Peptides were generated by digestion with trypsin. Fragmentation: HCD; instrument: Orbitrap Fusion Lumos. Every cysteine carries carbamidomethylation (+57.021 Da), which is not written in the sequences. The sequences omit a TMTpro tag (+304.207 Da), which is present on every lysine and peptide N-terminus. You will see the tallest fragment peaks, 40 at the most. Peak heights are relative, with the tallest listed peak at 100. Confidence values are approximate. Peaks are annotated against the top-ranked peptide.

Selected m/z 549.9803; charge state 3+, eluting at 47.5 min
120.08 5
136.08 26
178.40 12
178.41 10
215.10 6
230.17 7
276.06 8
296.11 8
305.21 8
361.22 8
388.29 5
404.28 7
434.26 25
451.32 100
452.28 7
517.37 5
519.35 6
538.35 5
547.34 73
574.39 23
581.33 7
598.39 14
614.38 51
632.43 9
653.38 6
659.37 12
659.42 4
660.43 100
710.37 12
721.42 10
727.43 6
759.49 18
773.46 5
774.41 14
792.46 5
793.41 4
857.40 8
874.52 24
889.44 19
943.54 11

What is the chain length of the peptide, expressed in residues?
Residue count: 9.

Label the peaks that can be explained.
451.32 → y1 +K
598.39 → y2 +F
727.43 → y3 +E
404.28 → b1 +V
517.37 → b2 +L
574.39 → b3 +G
721.42 → b4 +M[+15.9949]
792.46 → b5 +A
120.08 → Imm-F
305.21 → whole tag

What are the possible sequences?
VLGM[+15.9949]AEEFK
Confidence: near certain
Apparently also in the isolation window: ELLVDCYK (3+, m/z 549.98): b2 547.34, y2 614.38, b3 660.43, b4 759.49, y3 774.41, b5 874.52, y4 889.44